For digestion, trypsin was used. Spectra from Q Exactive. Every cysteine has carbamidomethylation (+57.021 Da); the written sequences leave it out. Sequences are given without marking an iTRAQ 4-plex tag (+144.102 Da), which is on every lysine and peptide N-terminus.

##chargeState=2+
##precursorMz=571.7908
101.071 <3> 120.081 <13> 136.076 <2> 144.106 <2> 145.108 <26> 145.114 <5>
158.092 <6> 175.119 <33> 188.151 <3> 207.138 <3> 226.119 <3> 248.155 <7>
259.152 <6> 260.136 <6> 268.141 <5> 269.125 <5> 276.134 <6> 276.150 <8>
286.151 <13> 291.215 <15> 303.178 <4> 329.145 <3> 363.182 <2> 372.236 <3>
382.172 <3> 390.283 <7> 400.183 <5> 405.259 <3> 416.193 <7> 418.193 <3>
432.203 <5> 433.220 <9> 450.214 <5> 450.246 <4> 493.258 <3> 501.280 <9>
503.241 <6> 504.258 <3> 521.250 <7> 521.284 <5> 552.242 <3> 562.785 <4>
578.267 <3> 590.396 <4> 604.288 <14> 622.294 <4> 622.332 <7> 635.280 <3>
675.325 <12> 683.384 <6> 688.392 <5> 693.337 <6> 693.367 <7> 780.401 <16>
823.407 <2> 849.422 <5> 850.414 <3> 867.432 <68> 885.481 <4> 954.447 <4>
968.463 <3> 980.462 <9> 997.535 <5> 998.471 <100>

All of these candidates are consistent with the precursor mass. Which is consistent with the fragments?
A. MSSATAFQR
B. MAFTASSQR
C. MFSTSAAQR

Option: A; peptide: MSSATAFQR.

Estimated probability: 0.99
Labelled peaks:
  101.071 imm. Q
  120.081 imm. F
  145.108 intact tag
  158.092 y(1)-NH3
  175.119 y(1)
  248.155 a(1)
  276.134 int. FQ
  276.150 b(1)
  286.151 y(2)-NH3
  303.178 y(2)
  363.182 b(2)
  432.203 b(3)-H2O
  433.220 y(3)-NH3
  450.214 b(3)
  450.246 y(3)
  493.258 a(4)
  503.241 b(4)-H2O
  504.258 y(4)-NH3
  521.250 b(4)
  521.284 y(4)
  562.785 p-H2O(2+)
  604.288 b(5)-H2O
  622.294 b(5)
  622.332 y(5)
  675.325 b(6)-H2O
  693.337 b(6)
  693.367 y(6)
  780.401 y(7)
  849.422 y(8)-H2O
  867.432 y(8)
  968.463 b(8)